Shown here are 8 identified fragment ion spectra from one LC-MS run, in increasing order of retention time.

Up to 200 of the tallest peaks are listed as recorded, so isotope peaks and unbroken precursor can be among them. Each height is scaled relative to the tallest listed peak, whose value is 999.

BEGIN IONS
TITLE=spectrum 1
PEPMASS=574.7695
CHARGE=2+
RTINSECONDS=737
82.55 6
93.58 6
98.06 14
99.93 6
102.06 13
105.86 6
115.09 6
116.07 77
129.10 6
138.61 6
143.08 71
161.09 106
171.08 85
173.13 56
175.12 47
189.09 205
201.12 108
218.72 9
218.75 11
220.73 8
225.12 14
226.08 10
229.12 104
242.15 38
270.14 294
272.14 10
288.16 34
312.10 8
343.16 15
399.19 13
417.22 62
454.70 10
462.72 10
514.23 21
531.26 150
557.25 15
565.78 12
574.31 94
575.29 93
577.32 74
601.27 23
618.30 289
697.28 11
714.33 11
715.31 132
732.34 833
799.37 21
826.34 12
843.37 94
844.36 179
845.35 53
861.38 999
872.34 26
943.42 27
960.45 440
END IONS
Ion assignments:
  175.12 y1
  417.22 y3
  531.26 y4
  618.30 y5
  732.34 y6
  861.38 y7
  960.45 y8
  189.09 b2
  288.16 b3
  272.14 y2-NH3
  601.27 y5-NH3
  714.33 y6-H2O
  715.31 y6-NH3
  843.37 y7-H2O
  844.36 y7-NH3
  943.42 y8-NH3
  171.08 b2-H2O
  270.14 b3-H2O
  399.19 b4-H2O
  161.09 a2
  173.13 int TV-CO
  201.12 int TV
  229.12 int VE
  343.16 int VEN
  102.06 imm(E)
Likeliest peptide: STVENSNQNR (prob. 99%)
Error: +2.3 ppm
Share of listed intensity explained: 85%
Protein: Proline-rich nuclear receptor coactivator 1 (PNRC1, Q12796)
Observed mass: 1147.524 Da
Order not shown by the fragments: S1-T2, Q8-N9

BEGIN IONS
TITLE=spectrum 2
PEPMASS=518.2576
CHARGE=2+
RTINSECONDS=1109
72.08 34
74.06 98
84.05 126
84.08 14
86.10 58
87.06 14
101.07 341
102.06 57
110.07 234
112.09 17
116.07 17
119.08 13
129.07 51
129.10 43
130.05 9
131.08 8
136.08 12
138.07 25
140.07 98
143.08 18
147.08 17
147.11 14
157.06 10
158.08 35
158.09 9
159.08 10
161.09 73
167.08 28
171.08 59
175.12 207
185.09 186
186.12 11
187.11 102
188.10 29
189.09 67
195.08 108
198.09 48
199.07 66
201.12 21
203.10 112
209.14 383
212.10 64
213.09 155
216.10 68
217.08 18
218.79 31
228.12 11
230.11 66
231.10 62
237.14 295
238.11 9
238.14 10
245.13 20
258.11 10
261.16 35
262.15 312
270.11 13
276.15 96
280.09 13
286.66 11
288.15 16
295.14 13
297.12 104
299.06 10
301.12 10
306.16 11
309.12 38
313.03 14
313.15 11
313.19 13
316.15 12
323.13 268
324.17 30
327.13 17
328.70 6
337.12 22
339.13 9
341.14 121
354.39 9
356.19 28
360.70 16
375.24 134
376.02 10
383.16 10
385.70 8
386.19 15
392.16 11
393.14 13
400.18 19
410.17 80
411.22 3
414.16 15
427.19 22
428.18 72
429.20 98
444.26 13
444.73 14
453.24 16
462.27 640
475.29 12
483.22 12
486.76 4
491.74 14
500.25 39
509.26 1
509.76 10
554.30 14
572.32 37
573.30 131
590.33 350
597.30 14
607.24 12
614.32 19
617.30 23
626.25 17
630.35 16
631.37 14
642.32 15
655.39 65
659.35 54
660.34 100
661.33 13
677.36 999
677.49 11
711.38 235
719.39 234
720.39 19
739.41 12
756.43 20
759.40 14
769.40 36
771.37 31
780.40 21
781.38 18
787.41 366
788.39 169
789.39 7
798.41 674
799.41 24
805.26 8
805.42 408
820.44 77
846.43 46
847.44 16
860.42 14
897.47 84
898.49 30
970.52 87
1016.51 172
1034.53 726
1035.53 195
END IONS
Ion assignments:
  175.12 y1
  262.15 y2
  375.24 y3
  462.27 y4
  590.33 y5
  677.36 y6
  805.42 y7
  231.10 b2
  158.09 y1-NH3
  245.13 y2-NH3
  444.26 y4-H2O
  572.32 y5-H2O
  573.30 y5-NH3
  286.66 y5-H2O²⁺
  659.35 y6-H2O
  787.41 y7-H2O
  788.39 y7-NH3
  444.73 y8-H2O²⁺
  213.09 b2-H2O
  341.14 b3-H2O
  428.18 b4-H2O
  102.06 a1
  203.10 a2
  188.10 int QS-CO
  198.09 int QS-H2O
  201.12 int SL
  212.10 int TQ-H2O
  216.10 int QS
  230.11 int TQ
  74.06 imm(T)
  84.05 imm(E-H2O)
  86.10 imm(L/I)
  101.07 imm(Q)
  112.09 imm(R-NH3)
  789.39 y7-NH3 iso1
Likeliest peptide: ETQSQSLSR (prob. 99%)
Error: +1.3 ppm
Share of listed intensity explained: 45%
Protein: Ubiquitin conjugation factor E4 B (UBE4B, O95155)
Observed mass: 1034.501 Da
Order not shown by the fragments: E1-T2

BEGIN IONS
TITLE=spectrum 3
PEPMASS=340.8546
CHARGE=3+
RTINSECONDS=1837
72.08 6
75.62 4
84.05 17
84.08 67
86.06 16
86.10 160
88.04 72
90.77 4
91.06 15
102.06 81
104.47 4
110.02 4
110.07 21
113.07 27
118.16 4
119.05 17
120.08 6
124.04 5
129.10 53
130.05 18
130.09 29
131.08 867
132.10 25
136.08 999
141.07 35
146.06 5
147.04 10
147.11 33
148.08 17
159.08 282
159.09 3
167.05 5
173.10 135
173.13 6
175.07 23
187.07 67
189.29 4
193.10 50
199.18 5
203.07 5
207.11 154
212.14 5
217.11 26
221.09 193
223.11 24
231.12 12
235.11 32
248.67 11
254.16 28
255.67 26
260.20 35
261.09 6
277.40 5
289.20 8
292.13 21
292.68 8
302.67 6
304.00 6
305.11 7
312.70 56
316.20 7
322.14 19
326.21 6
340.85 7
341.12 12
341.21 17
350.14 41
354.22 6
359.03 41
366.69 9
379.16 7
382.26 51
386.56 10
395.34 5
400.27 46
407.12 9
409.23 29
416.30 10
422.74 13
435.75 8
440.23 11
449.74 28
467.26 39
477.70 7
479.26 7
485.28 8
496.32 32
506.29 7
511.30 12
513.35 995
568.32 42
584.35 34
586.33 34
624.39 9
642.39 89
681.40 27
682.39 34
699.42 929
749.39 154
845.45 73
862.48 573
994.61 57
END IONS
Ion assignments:
  132.10 y1
  260.20 y2
  416.30 y3
  513.35 y4
  642.39 y5
  699.42 y6
  862.48 y7
  467.26 y8²⁺
  159.08 b2
  322.14 b3
  496.32 y4-NH3
  248.67 y4-NH3²⁺
  624.39 y5-H2O
  312.70 y5-H2O²⁺
  681.40 y6-H2O
  682.39 y6-NH3
  845.45 y7-NH3
  422.74 y7-H2O²⁺
  141.07 b2-H2O
  131.08 a2
  340.85 p³⁺
  187.07 int GE
  193.10 int YG-CO
  207.11 int AY-CO
  221.09 int YG
  235.11 int AY
  254.16 int PR
  292.13 int AYG
  350.14 int YGE
  382.26 int PRK
  440.23 int GEPR
  511.30 int EPRK
  84.05 imm(E-H2O)
  84.08 imm(K-NH3)
  86.10 imm(L/I)
  102.06 imm(E)
  136.08 imm(Y)
Likeliest peptide: SAYGEPRKL (prob. 99%)
Error: +1.9 ppm
Share of listed intensity explained: 83%
Protein: Melanoma-associated antigen 1 (MAGEA1, P43355)
Observed mass: 1019.542 Da
Order not shown by the fragments: none

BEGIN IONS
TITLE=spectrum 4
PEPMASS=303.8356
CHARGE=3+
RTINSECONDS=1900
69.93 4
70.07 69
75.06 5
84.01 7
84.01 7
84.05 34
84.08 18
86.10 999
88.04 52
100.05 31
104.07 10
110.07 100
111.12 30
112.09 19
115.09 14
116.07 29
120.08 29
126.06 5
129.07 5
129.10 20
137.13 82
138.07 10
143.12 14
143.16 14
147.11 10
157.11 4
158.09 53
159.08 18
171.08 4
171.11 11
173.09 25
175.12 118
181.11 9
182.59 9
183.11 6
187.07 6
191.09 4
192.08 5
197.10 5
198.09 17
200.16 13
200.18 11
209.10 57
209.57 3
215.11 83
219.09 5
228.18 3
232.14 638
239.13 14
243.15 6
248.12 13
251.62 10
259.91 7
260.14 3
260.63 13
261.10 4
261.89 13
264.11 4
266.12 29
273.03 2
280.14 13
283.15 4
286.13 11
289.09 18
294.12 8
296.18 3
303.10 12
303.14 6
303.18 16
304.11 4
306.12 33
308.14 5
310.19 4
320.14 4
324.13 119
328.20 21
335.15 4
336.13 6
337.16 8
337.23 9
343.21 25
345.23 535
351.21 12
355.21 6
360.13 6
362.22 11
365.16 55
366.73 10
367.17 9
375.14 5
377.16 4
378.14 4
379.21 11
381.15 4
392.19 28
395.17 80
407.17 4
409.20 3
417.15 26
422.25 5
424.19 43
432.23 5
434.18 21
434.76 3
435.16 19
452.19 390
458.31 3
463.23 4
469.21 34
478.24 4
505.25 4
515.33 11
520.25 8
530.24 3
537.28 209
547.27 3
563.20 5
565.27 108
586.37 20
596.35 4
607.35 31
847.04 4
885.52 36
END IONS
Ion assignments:
  175.12 y1
  232.14 y2
  345.23 y3
  458.31 y4
  515.33 y5
  586.37 y6
  362.22 y7²⁺
  187.07 b2
  324.13 b3
  395.17 b4
  198.09 b4²⁺
  452.19 b5
  565.27 b6
  157.11 y1-H2O
  158.09 y1-NH3
  215.11 y2-NH3
  328.20 y3-NH3
  306.12 b3-H2O
  377.16 b4-H2O
  434.18 b5-H2O
  88.04 a1
  159.08 a2
  367.17 a4
  424.19 a5
  537.28 a6
  129.07 int AG
  143.12 int GI-CO
  171.11 int GI
  181.11 int AH-CO
  209.10 int AH
  266.12 int HAG
  280.14 int AHA
  337.16 int AHAG
  379.21 int HAGI
  86.10 imm(L/I)
  110.07 imm(H)
  112.09 imm(R-NH3)
Likeliest peptide: DAHAGIIGR (prob. 99%)
Error: +2.4 ppm
Share of listed intensity explained: 78%
Protein: Bestrophin-1 (BEST1, O76090)
Observed mass: 908.485 Da
Order not shown by the fragments: D1-A2

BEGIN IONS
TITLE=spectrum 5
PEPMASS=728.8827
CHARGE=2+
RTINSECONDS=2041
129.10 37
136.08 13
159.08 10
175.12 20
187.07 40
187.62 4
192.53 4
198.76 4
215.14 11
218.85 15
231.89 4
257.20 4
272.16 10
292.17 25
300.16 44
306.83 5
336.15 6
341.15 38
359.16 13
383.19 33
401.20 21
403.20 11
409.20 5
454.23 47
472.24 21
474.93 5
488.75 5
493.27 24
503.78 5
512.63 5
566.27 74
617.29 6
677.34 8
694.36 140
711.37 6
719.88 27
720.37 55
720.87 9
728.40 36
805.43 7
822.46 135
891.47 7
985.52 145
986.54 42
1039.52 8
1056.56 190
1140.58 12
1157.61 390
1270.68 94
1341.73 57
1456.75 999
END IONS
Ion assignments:
  175.12 y1
  403.20 y3
  566.27 y4
  694.36 y5
  822.46 y6
  985.52 y7
  493.27 y7²⁺
  1056.56 y8
  1157.61 y9
  1270.68 y10
  1341.73 y11
  187.07 b2
  300.16 b3
  401.20 b4
  472.24 b5
  677.34 y5-NH3
  805.43 y6-NH3
  1039.52 y8-NH3
  1140.58 y9-NH3
  383.19 b4-H2O
  454.23 b5-H2O
  617.29 b6-H2O
  159.08 a2
  272.16 a3
  719.88 p-H2O²⁺
  720.37 p-NH3²⁺
  1456.75 p
  215.14 int IT
  257.20 int KK
  292.17 int YK
  336.15 int TAY
  136.08 imm(Y)
  720.87 p-NH3²⁺ iso1
Likeliest peptide: DAITAYKKYNNR (prob. 99%)
Error: +2.6 ppm
Share of listed intensity explained: 92%
Protein: Polymerase delta-interacting protein 3 (POLDIP3, Q9BY77)
Observed mass: 1455.751 Da
Order not shown by the fragments: none

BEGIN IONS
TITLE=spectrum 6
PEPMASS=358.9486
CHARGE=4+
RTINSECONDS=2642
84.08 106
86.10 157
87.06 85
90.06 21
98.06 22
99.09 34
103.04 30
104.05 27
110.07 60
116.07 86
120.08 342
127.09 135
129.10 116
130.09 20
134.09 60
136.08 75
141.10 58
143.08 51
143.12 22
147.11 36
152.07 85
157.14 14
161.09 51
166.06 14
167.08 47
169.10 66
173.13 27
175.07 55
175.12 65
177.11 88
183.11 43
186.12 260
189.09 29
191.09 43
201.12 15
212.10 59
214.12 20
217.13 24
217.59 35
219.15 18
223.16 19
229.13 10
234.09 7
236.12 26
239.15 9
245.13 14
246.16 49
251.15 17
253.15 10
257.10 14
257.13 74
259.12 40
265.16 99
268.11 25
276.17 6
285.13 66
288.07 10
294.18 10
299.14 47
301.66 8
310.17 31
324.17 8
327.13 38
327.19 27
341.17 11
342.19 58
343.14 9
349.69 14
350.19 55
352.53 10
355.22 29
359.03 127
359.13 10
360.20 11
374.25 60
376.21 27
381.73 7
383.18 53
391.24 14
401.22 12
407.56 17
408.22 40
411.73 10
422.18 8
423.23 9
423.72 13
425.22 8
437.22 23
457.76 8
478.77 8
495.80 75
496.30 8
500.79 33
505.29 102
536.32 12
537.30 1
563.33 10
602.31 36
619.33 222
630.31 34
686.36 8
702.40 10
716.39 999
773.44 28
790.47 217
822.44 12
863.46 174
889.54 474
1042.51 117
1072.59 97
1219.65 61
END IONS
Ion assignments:
  147.11 y1
  294.18 y2
  408.22 y3
  536.32 y4
  376.21 y6²⁺
  822.44 y7
  411.73 y7²⁺
  1072.59 y9
  1219.65 y10
  214.12 b2
  129.10 y1-H2O
  130.09 y1-NH3
  276.17 y2-H2O
  324.17 y5-NH3²⁺
  87.06 a1
  186.12 a2
  84.08 imm(K-NH3)
  86.10 imm(L/I)
  110.07 imm(H)
  120.08 imm(F)
Likeliest peptide: NVFHIASQKNFK (prob. 99%)
Error: +2.1 ppm
Share of listed intensity explained: 22%
Protein: Ribosomal biogenesis factor (RBIS, Q8N0T1)
Observed mass: 1431.765 Da
Order not shown by the fragments: N1-V2, H4-I5, S7-Q8
Likely co-fragmented peptide: NVFPNMKAR [z=3] - y1 175.12, y2 246.16, y3 374.25, y4 505.29, y5 619.33, y6 716.39, y7 863.46

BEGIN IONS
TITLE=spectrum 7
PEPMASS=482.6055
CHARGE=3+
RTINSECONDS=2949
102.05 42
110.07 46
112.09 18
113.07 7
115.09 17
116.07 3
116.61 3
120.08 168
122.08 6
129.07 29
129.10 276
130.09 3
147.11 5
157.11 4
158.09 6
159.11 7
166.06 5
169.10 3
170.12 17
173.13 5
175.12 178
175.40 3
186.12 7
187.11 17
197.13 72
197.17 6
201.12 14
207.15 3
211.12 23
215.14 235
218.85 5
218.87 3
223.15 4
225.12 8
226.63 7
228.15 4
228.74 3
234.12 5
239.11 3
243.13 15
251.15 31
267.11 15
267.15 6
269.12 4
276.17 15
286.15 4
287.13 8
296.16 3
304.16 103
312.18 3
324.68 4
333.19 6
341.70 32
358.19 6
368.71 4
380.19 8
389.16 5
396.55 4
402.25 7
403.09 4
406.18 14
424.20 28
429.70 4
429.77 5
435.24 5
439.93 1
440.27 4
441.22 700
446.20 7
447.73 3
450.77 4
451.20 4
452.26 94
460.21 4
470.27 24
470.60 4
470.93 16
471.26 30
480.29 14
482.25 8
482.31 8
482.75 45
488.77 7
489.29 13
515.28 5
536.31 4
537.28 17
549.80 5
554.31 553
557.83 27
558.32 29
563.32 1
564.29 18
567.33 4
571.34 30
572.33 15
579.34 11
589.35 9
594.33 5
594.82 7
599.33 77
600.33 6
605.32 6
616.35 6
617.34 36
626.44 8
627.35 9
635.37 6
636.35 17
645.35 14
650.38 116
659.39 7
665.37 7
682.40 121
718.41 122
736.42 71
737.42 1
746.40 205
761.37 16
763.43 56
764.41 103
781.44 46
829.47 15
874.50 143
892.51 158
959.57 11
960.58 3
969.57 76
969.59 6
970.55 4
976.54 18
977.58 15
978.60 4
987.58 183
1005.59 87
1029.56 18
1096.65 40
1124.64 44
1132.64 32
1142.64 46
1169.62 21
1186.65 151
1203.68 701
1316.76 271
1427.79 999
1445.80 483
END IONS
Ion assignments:
  175.12 y1
  304.16 y2
  441.22 y3
  554.31 y4
  682.40 y5
  341.70 y5²⁺
  829.47 y6
  976.54 y7
  488.77 y7²⁺
  1132.64 y8
  1203.68 y9
  1316.76 y10
  243.13 b2
  470.27 b4
  617.34 b5
  764.41 b6
  892.51 b7
  1005.59 b8
  1142.64 b9
  636.35 b10²⁺
  157.11 y1-H2O
  158.09 y1-NH3
  286.15 y2-H2O
  287.13 y2-NH3
  424.20 y3-NH3
  537.28 y4-NH3
  665.37 y5-NH3
  333.19 y5-NH3²⁺
  1186.65 y9-NH3
  650.38 y10-NH3²⁺
  225.12 b2-H2O
  296.16 b3-H2O
  452.26 b4-H2O
  226.63 b4-H2O²⁺
  599.33 b5-H2O
  746.40 b6-H2O
  874.50 b7-H2O
  987.58 b8-H2O
  1124.64 b9-H2O
  627.35 b10-H2O²⁺
  102.05 a1
  215.14 a2
  589.35 a5
  736.42 a6
  1445.80 p
  223.15 int LH-CO
  228.15 int AR
  251.15 int LH
  267.11 int HE
  276.17 int FK
  380.19 int LHE
  579.34 int RFFK
  110.07 imm(H)
  112.09 imm(R-NH3)
  120.08 imm(F)
  600.33 b5-H2O iso1
  737.42 a6 iso1
Likeliest peptide: EIARFFKLHER (prob. 99%)
Error: +0.5 ppm
Share of listed intensity explained: 69%
Protein: Coronin-1C (CORO1C, Q9ULV4)
Observed mass: 1444.795 Da
Order not shown by the fragments: none

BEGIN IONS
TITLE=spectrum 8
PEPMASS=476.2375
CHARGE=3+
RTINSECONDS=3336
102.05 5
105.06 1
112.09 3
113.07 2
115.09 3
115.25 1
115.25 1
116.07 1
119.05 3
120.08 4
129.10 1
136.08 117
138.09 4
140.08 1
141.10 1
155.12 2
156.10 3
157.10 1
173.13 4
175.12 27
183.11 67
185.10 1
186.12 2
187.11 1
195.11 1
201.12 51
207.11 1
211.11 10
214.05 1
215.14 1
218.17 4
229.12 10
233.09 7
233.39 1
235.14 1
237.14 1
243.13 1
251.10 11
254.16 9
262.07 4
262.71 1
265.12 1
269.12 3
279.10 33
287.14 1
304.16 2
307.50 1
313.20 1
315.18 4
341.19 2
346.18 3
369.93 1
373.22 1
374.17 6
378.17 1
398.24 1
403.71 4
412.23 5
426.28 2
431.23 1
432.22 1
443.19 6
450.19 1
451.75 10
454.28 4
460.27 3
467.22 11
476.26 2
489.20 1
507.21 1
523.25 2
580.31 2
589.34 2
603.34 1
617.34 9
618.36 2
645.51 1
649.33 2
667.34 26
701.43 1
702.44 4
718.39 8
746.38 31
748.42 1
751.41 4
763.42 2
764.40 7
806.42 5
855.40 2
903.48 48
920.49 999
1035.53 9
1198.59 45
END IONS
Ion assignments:
  175.12 y1
  304.16 y2
  467.22 y3
  580.31 y4
  667.34 y5
  412.23 y6²⁺
  920.49 y7
  1035.53 y8
  1198.59 y9
  649.33 y10²⁺
  229.12 b2
  507.21 b4
  287.14 y2-NH3
  450.19 y3-NH3
  806.42 y6-NH3
  403.71 y6-NH3²⁺
  903.48 y7-NH3
  451.75 y7-H2O²⁺
  211.11 b2-H2O
  374.17 b3-H2O
  489.20 b4-H2O
  102.05 a1
  201.12 a2
  251.10 int YD-CO
  254.16 int PR
  279.10 int YD
  341.19 int PRS
  378.17 int VYD
  454.28 int PRSL
  617.34 int PRSLY
  746.38 int PRSLYE
  112.09 imm(R-NH3)
  136.08 imm(Y)
Likeliest peptide: EVYDPRSLYER (prob. 99%)
Error: +1.3 ppm
Share of listed intensity explained: 88%
Protein: PSME3-interacting protein (PSME3IP1, Q9GZU8)
Observed mass: 1425.691 Da
Order not shown by the fragments: none

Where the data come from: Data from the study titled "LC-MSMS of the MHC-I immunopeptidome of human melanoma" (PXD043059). The sample is from Homo sapiens. Conditions of this sample: extract: MHC class I immunoprecipitated peptides. The peptides were not produced by a protease digestion step. Note that the instrument was orbitrap.